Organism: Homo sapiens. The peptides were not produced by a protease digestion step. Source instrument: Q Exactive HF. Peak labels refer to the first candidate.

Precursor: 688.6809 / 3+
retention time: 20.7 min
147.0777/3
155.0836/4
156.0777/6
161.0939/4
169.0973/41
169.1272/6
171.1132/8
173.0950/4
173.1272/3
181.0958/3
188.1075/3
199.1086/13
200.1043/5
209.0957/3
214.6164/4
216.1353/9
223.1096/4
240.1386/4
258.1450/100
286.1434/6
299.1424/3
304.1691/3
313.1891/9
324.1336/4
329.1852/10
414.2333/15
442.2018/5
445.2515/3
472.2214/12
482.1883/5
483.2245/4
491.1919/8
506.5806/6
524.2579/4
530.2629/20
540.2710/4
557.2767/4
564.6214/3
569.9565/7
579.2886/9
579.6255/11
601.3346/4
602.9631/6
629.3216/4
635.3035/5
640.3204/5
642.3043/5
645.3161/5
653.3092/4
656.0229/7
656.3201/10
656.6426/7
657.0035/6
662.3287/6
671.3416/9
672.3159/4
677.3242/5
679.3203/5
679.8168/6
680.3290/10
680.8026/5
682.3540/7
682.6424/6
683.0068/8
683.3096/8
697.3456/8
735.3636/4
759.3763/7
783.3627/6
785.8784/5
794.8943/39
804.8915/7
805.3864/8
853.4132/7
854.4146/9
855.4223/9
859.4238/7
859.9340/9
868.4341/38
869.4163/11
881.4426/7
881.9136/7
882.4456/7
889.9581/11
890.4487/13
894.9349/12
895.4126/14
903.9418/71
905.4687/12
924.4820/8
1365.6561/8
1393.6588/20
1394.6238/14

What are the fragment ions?
y2: 161.0939
y3: 258.1450
y4: 329.1852
y10: 859.4238
y19^2: 889.9581
b2: 199.1086
b3: 286.1434
b4: 414.2333
b9: 855.4223
b14^2: 680.3290
b16^2: 759.3763
b17^2: 794.8943
b18^2: 868.4341
b19^2: 903.9418
y19-NH3^2: 881.4426
b2-H2O: 181.0958
b10-NH3: 895.4126
b14-H2O^2: 671.3416
b17-H2O^2: 785.8784
b19-H2O^2: 894.9349
a2: 171.1132
precursor-NH3^3: 683.0068
int(GP): 155.0836
int(PA): 169.0973
int(SK): 216.1353
int(PSK): 313.1891

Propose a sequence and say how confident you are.
TPSKPASADGHRGPSAAFAPAA 99%

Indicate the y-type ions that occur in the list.
y2, y3, y4, y10 and y19.

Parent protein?
Proto-oncogene tyrosine-protein kinase Src (SRC, P12931), residues 37 to 58.

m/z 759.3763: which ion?
The ion b16^2 gives the peak at m/z 759.3763; it corresponds to the first 16 residues (TPSKPASADGHRGPSA), charge 2+.

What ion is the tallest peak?
Peak m/z 258.1450 -> y3: the last 3 residues (PAA), charge 1+.